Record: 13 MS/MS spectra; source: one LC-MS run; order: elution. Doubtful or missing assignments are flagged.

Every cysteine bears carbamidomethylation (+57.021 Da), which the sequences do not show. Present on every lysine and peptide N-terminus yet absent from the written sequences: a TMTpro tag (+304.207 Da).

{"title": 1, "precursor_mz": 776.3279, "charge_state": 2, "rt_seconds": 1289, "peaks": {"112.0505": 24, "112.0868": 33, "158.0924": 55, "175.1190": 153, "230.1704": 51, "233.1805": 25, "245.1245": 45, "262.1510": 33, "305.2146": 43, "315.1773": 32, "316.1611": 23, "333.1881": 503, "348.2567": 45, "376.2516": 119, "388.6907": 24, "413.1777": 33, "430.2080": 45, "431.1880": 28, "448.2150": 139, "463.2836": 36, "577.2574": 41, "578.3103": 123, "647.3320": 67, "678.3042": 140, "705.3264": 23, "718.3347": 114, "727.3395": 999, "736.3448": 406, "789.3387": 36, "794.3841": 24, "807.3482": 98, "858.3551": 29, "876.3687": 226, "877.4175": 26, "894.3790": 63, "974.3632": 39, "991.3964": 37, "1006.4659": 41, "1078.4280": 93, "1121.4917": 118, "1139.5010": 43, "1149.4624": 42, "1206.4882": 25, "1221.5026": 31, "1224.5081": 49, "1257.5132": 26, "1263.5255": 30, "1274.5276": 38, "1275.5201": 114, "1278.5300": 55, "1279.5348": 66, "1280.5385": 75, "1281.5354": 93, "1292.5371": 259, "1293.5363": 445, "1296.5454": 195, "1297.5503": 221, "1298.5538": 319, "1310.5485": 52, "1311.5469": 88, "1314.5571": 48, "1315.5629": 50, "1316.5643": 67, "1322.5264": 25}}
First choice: ASDS[Phospho]ETEDASR - 0.99
Fragment assignments:
prec-H3PO4^2+ 727.3395
y_3 333.1881
y_8-H3PO4 876.3687
y_1 175.1190
y_6 678.3042
y_4 448.2150
b_3 578.3103
b_1 376.2516
b_8-H3PO4 1121.4917
y_7 807.3482
y_10-H3PO4 1078.4280
b_4-H3PO4 647.3320
y_1-NH3 158.0924
a_1 348.2567
y_4-H2O 430.2080
y_2-NH3 245.1245
whole tag 305.2146
b_7-H3PO4 1006.4659
y_5 577.2574
y_9-H3PO4 991.3964
y_7-H2O 789.3387
b_2 463.2836
immonium R-NH3 112.0868
y_2 262.1510
y_3-H2O 315.1773
y_4-NH3 431.1880
b_6-H3PO4 877.4175
y_3-NH3 316.1611

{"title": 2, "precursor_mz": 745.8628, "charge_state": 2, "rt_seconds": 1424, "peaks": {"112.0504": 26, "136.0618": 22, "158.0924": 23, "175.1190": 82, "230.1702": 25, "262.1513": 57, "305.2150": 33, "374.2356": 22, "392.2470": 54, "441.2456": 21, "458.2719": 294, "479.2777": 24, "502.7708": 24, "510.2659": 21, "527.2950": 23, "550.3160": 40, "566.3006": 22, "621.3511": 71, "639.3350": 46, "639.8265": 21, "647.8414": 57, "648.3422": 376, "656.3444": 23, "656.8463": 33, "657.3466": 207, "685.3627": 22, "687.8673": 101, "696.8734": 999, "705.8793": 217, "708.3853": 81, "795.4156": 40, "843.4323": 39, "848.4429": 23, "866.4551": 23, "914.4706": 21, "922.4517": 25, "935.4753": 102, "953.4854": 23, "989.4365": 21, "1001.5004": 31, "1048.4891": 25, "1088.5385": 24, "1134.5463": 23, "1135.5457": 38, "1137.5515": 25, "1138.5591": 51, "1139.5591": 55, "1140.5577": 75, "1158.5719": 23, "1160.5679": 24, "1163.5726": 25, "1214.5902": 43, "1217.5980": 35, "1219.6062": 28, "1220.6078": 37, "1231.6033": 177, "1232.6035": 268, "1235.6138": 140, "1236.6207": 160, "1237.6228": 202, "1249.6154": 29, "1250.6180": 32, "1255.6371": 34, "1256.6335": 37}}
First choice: SSAASSAS[Phospho]PVSR - 0.99
Fragment assignments:
prec-H3PO4^2+ 696.8734
y_4 458.2719
b_8-H3PO4 935.4753
y_1 175.1190
b_5 708.3853
b_4 621.3511
y_2 262.1513
b_1 392.2470
b_3 550.3160
b_6 795.4156
y_9-H3PO4 843.4323
whole tag 305.2150
y_11-H3PO4 1001.5004
b_2 479.2777
b_7 866.4551
b_7-H2O 848.4429
y_1-NH3 158.0924
y_5-H3PO4 527.2950
y_7-H3PO4 685.3627
y_10-H3PO4 914.4706
y_4-NH3 441.2456

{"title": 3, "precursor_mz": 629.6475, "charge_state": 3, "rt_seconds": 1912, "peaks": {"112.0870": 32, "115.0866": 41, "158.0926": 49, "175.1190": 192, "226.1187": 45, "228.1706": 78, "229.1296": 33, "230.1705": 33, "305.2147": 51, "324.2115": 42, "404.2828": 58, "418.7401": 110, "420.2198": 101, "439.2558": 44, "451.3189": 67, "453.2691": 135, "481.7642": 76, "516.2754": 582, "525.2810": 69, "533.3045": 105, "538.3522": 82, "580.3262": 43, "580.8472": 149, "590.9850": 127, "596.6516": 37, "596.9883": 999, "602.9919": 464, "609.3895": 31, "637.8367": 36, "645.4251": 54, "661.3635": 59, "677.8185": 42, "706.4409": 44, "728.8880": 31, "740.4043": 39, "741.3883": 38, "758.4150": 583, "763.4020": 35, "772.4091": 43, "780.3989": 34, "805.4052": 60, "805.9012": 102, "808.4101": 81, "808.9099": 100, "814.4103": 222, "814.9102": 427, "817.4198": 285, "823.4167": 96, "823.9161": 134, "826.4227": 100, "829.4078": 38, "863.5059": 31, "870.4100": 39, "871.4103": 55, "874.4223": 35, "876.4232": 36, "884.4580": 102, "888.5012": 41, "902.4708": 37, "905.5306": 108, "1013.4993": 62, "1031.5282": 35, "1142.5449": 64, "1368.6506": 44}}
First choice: VSREEGS[Phospho]PQLSSAR - 0.99
Fragment assignments:
prec-H3PO4^3+ 596.9883
y_7 758.4150
y_5-NH3 516.2754
y_1 175.1190
y_5 533.3045
y_9-H3PO4 884.4580
y_4 420.2198
b_6^2+ 481.7642
y_11-H3PO4 1142.5449
y_10-H3PO4 1013.4993
y_6 661.3635
b_1 404.2828
whole tag 305.2147
y_1-NH3 158.0926
internal PQ 226.1187
b_12-H3PO4^2+ 772.4091
b_3^2+ 324.2115
b_9^2+ 677.8185
y_7-H2O 740.4043
y_7-NH3 741.3883
y_2-NH3 229.1296
immonium R-NH3 112.0870
b_11-H3PO4^2+ 728.8880

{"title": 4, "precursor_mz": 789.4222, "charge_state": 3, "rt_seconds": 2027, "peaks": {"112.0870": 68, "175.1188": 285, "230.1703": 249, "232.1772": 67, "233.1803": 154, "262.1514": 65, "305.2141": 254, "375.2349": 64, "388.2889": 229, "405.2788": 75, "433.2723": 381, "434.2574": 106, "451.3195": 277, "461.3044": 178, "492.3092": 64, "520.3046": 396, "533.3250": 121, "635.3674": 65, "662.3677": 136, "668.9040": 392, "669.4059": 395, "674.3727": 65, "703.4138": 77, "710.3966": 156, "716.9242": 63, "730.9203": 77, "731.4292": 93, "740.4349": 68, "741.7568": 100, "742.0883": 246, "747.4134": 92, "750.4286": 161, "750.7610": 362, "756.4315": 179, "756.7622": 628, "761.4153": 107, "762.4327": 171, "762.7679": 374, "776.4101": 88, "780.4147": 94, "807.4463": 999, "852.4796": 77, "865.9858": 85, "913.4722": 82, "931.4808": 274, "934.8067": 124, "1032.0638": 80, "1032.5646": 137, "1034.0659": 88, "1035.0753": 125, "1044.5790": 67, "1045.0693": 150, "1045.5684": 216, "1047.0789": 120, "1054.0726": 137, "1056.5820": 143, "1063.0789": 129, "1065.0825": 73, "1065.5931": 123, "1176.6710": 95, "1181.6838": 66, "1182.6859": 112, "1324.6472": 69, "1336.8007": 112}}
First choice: QSPGSTS[Phospho]PKPPHTLSR with an M+1 precursor - 0.95
Fragment assignments:
y_7 807.4463
prec-H3PO4^3+ M+1 756.7622
b_2 520.3046
y_9^2+ M+1 669.4059
y_9^2+ 668.9040
b_1 433.2723
y_1 175.1188
b_7-H3PO4 931.4808
whole tag 305.2141
prec-H3PO4^3+ 756.4315
y_6 710.3966
b_15-H3PO4^2+ 1047.0789
y_9 1336.8007
b_5 761.4153
y_10-H3PO4^2+ 703.4138
b_9-H3PO4^2+ 730.9203
a_1 405.2788
immonium R-NH3 112.0870
b_4 674.3727
y_2 262.1514
a_2 492.3092
y_3 375.2349

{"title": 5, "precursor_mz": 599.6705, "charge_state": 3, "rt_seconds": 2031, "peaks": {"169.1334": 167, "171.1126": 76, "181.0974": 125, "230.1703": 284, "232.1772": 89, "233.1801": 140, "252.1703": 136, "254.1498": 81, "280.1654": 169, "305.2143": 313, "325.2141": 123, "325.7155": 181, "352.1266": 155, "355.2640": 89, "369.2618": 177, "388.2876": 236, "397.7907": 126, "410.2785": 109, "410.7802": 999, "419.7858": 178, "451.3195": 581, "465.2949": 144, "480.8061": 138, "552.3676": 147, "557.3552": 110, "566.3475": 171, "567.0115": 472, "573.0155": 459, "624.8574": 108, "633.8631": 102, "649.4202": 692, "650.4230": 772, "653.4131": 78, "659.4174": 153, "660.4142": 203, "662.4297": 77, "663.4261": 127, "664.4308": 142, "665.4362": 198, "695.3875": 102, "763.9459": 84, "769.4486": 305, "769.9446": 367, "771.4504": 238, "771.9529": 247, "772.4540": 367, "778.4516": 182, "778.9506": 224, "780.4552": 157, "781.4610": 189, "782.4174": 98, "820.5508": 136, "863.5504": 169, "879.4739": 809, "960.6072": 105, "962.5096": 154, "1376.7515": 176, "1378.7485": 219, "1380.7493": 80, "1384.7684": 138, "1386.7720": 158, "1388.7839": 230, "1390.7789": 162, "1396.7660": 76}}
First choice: KT[Phospho]PSEDK - 0.99
Fragment assignments:
b_2-H3PO4^2+ 410.7802
y_5 879.4739
y_1 451.3195
prec-H3PO4^3+ 567.0115
whole tag 305.2143
b_1^2+ 369.2618
y_2 566.3475
y_6-H3PO4 962.5096
b_2-H3PO4 820.5508
b_6-H3PO4^2+ 624.8574
y_3 695.3875
y_4 782.4174

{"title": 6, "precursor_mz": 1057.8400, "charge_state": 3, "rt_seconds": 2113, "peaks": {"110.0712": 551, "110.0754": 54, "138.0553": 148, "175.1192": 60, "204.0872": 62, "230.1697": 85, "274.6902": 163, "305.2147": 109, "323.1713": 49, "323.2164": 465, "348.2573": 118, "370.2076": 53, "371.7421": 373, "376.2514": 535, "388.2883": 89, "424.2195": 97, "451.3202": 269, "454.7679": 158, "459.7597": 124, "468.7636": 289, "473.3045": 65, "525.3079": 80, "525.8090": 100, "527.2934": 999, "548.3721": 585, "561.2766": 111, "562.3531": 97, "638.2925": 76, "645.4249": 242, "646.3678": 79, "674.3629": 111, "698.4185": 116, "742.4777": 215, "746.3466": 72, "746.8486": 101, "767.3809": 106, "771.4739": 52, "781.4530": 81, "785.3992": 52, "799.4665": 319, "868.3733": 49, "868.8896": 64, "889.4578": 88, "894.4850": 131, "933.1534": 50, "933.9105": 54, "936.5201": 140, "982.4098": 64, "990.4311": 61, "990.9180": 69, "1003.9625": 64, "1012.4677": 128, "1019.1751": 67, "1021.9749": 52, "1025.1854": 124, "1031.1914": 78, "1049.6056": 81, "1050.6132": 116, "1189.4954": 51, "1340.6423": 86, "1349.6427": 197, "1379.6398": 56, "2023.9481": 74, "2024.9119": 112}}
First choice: APPQTHLPS[Phospho]GASSGTGSASATHGGGSPPGTR with an M+2 precursor - 0.30 / APPQTHLPSGASSGTGSASATHGGGS[Phospho]PPGTR with an M+2 precursor - 0.15 / APPQTHLPSGAS[Phospho]SGTGSASATHGGGSPPGTR with an M+2 precursor - 0.15 / APPQTHLPSGASS[Phospho]GTGSASATHGGGSPPGTR with an M+2 precursor - 0.10 / another sequence or form - 0.30
The site of the modification is ambiguous.
Fragment assignments (best match):
y_5 527.2934
immonium H 110.0712
b_1 376.2514
b_5 799.4665
b_6^2+ 468.7636
b_6 936.5201
b_6-H2O^2+ 459.7597
a_1 348.2573
b_4 698.4185
b_7 M+1 1050.6132
internal PPQTH 561.2766
internal PPQTHL 674.3629
whole tag 305.2147
y_9-H2O 767.3809
b_7^2+ M+1 525.8090
internal PPQT 424.2195
b_7 1049.6056
b_5-H2O 781.4530
b_7^2+ 525.3079
b_2 473.3045
y_1 175.1192
y_16-NH3 1379.6398
a_5 771.4739
y_9 785.3992
internal PPQ 323.1713

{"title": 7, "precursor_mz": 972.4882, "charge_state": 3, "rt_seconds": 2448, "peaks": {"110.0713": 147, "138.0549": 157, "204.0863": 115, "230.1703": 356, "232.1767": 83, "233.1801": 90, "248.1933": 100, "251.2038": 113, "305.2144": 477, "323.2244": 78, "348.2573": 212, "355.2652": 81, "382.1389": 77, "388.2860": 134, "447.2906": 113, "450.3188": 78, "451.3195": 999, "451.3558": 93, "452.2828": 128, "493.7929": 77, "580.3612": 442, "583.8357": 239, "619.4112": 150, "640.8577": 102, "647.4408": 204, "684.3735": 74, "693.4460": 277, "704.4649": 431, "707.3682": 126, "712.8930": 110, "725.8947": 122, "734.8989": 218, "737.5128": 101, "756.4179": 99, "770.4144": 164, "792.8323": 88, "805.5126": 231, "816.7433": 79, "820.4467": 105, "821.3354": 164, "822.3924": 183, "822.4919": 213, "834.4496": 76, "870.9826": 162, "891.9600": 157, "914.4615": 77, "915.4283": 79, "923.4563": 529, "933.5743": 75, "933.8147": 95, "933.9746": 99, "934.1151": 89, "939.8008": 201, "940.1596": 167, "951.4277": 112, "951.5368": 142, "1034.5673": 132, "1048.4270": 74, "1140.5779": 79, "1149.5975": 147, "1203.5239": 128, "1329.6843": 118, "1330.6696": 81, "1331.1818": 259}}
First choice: KQGEDNSTAQDT[Phospho]EELEK with an M+1 precursor - 0.99
Fragment assignments:
y_1 451.3195
whole tag 305.2144
y_2 580.3612
y_3 693.4460
b_5^2+ 583.8357
b_8^2+ 734.8989
y_4 822.4919
b_9^2+ 770.4144
b_11^2+ 891.9600
y_7-H3PO4 1149.5975
y_5 951.5368
y_6-H3PO4 1034.5673
b_8-H2O^2+ 725.8947
b_6^2+ 640.8577
b_1 737.5128
b_10^2+ 834.4496
b_7^2+ 684.3735

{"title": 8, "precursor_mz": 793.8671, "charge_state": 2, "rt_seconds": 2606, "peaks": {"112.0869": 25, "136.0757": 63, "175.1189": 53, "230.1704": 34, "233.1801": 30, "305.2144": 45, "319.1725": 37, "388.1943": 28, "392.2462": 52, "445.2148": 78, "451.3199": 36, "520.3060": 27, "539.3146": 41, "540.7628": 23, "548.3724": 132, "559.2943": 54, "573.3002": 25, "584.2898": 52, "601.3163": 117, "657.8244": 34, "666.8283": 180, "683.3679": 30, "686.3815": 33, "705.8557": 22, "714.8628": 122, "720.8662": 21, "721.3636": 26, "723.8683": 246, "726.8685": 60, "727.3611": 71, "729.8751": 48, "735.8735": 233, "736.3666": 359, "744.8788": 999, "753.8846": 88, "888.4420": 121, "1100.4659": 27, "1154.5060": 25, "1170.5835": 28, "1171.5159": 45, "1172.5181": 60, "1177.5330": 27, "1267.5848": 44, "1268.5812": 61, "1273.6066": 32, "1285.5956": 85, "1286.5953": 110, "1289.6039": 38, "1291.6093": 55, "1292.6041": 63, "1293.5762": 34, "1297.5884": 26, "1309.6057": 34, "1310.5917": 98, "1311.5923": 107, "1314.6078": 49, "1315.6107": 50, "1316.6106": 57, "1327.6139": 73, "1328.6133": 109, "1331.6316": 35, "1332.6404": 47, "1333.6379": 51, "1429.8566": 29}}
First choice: SFFSDRGS[Phospho]GSR - 0.95 / SFFSDRGSGS[Phospho]R - 0.05
The site of the modification is ambiguous.
Fragment assignments (best match):
prec-H3PO4^2+ 744.8788
b_5 888.4420
y_6-H3PO4 601.3163
y_5-H3PO4 445.2148
y_1 175.1189
b_1 392.2462
whole tag 305.2144
b_2 539.3146
y_3 319.1725
b_10-H3PO4^2+ 657.8244
b_3 686.3815
b_8-H3PO4 1170.5835
y_4-H3PO4 388.1943
immonium R-NH3 112.0869

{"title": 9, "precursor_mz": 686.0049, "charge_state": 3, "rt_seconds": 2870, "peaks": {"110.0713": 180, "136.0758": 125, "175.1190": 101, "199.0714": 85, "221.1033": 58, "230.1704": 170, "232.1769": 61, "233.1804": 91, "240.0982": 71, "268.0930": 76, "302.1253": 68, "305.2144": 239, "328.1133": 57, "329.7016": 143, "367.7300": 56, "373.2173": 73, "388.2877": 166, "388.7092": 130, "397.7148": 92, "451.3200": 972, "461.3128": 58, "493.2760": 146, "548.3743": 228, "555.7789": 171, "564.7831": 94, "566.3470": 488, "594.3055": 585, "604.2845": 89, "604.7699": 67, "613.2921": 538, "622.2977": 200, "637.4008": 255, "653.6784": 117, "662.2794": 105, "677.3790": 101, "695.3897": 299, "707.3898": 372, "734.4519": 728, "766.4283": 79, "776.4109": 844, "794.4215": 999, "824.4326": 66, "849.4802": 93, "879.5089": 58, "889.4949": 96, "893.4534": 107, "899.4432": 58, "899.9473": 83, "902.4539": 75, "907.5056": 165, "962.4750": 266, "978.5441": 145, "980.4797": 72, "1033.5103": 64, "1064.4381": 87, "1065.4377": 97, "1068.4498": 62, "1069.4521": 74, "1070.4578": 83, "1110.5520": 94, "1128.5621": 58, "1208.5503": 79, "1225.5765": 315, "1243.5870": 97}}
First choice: SSDLSIASS[Phospho]EEDK - 0.75 / SSDLSIAS[Phospho]SEEDK - 0.25
The site of the modification is ambiguous.
Fragment assignments (best match):
b_5 794.4215
y_1 451.3200
b_5-H2O 776.4109
b_3 594.3055
y_2 566.3470
b_4 707.3898
y_3 695.3897
whole tag 305.2144
b_6 907.5056
b_7 978.5441
y_5-H3PO4 893.4534
y_3-H2O 677.3790
b_6-H2O 889.4949
a_5 766.4283
y_6-H3PO4 980.4797
y_4 824.4326
a_6 879.5089

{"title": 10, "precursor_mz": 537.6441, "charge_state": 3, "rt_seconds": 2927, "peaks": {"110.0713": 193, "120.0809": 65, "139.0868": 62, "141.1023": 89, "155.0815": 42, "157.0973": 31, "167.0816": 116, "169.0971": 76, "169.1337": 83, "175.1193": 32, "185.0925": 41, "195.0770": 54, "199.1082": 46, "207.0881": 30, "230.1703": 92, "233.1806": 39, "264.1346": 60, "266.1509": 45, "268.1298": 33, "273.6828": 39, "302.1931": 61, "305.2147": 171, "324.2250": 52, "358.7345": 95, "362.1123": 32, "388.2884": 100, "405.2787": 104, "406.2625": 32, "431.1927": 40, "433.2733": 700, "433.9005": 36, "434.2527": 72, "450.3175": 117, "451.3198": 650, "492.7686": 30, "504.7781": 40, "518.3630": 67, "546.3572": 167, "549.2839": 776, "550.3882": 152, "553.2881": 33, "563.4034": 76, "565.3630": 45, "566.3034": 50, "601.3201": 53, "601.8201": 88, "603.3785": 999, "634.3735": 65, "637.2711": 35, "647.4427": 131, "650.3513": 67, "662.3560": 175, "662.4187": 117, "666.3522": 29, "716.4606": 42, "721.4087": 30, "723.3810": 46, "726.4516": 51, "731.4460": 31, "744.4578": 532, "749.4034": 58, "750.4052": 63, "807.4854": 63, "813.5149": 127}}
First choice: QLGPPS[Phospho]PVK - 0.99
Fragment assignments:
b_3 603.3785
b_1 433.2733
y_1 451.3198
whole tag 305.2147
b_2 546.3572
y_2 550.3882
y_3 647.4427
y_5-H3PO4 813.5149
a_1 405.2787
y_4-H3PO4^2+ 358.7345
a_2 518.3630
y_3^2+ 324.2250
internal GP 155.0815
y_4-H3PO4 716.4606
y_6^2+ 504.7781
internal PPS[Phospho] 362.1123

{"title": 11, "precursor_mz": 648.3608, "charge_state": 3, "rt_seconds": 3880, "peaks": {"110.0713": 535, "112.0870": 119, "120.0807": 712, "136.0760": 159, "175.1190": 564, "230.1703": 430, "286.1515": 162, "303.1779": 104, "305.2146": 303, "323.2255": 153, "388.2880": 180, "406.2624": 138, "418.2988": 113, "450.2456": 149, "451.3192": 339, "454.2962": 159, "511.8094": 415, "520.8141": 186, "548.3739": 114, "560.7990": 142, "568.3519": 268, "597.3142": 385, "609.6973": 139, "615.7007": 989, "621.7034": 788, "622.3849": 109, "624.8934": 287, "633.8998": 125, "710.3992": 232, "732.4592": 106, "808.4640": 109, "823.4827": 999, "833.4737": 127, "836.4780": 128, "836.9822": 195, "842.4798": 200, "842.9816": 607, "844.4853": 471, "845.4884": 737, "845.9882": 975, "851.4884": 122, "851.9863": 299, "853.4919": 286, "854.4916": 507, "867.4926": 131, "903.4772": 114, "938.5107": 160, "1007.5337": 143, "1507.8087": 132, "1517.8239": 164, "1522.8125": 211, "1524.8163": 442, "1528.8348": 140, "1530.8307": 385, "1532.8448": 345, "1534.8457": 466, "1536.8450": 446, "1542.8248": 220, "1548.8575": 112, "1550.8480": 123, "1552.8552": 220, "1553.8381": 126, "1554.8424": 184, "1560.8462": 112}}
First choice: TKS[Phospho]DIIFFQR - 0.99
Fragment assignments:
y_6 823.4827
prec-H3PO4^3+ 615.7007
immonium F 120.0807
y_1 175.1190
b_4-H3PO4^2+ 511.8094
y_4 597.3142
whole tag 305.2146
b_6-H3PO4^2+ 624.8934
b_5-H3PO4^2+ 568.3519
y_5 710.3992
y_2-NH3 286.1515
y_7 938.5107
b_3-H3PO4^2+ 454.2962
y_3 450.2456
y_8-H3PO4 1007.5337
b_4^2+ 560.7990
b_1 406.2624
immonium R-NH3 112.0870
y_2 303.1779

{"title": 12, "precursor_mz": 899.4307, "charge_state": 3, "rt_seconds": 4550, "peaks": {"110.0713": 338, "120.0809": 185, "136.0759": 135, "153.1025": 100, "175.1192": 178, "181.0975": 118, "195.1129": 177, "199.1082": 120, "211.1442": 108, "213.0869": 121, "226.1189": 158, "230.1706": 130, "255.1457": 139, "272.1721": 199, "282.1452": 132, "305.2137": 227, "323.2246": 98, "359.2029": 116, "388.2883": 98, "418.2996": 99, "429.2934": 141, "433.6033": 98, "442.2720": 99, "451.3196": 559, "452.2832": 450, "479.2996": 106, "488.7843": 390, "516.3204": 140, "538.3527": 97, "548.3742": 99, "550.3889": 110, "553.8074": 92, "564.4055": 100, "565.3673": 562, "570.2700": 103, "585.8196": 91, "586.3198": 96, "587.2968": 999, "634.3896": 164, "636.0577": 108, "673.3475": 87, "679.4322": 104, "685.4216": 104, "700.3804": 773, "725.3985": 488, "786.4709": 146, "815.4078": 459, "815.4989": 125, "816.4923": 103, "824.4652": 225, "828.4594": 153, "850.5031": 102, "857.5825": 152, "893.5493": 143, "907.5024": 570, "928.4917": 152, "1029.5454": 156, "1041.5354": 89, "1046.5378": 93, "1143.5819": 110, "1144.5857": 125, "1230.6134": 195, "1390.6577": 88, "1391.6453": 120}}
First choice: FICVT[Phospho]PTTCSNTIDLPMSPR with an M+2 precursor - 0.95
Fragment assignments:
y_5 587.2968
y_6 700.3804
b_5-H3PO4 907.5024
b_2 565.3673
b_3 725.3985
y_7 815.4078
b_1 452.2832
whole tag 305.2137
b_4 824.4652
y_2 272.1721
y_11 1230.6134
immonium F 120.0809
y_1 175.1192
y_9 1029.5454
y_8 928.4917
y_2-NH3 255.1457
y_10 M+1 1144.5857
internal PT 199.1082
internal PT-H2O 181.0975
y_3 359.2029
y_10 1143.5819
internal LP 211.1442
y_5-NH3 570.2700

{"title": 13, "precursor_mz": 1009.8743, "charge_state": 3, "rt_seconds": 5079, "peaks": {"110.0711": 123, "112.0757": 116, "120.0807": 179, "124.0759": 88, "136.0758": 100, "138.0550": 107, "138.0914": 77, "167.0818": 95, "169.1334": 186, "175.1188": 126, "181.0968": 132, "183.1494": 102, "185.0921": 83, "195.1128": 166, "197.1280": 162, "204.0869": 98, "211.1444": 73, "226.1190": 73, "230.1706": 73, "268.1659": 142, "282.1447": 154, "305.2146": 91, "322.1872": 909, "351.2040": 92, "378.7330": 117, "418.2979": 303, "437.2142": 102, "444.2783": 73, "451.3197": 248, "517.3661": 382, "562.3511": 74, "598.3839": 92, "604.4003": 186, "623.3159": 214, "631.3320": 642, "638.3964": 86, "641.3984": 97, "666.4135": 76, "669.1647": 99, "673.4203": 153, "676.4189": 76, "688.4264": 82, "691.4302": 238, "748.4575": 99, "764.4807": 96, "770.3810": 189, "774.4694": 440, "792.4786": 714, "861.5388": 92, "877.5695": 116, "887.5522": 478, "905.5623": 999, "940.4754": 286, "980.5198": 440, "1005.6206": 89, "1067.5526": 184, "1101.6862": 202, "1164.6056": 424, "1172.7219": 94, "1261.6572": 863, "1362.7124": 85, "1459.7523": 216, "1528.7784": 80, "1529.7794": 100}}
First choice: LVSSTLPVATQS[Phospho]PTPPSPLFSVDFR - 0.80 / LVSSTLPVAT[Phospho]QSPTPPSPLFSVDFR - 0.05
The site of the modification is ambiguous.
Fragment assignments (best match):
b_6 905.5623
y_2 322.1872
y_11 1261.6572
b_5 792.4786
y_11^2+ 631.3320
b_6-H2O 887.5522
y_8 980.5198
b_5-H2O 774.4694
y_10 1164.6056
b_2 517.3661
b_1 418.2979
b_4 691.4302
y_13 1459.7523
y_5 623.3159
b_8 1101.6862
y_6 770.3810
internal PV-CO 169.1334
b_3 604.4003
y_9 1067.5526
immonium F 120.0807
internal PP 195.1128
internal PV 197.1280
internal PPS 282.1447
b_4-H2O 673.4203
internal PVA 268.1659
y_1 175.1188
a_6 877.5695
y_3 437.2142
internal LP-CO 183.1494
y_14-H3PO4 M+1 1529.7794
a_5 764.4807
internal PS-H2O 167.0818
b_9 1172.7219
whole tag 305.2146
y_12 1362.7124
internal PS 185.0921
y_14-H3PO4 1528.7784
internal LP 211.1444

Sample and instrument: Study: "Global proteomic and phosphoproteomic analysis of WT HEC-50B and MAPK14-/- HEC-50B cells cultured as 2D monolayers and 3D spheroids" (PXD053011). Species of origin: Homo sapiens. Sample conditions: strain: HEC-50B; material: cells; time: 12 days culture; extract: phosphopeptides (Fe-NTA enrichment); mixed conditions: wild type and MAPK14 knockout, 2D monolayer and 3D spheroid; fraction: 1. Cleaved with trypsin. MS2 spectra: HCD, acquired on Orbitrap Exploris 480.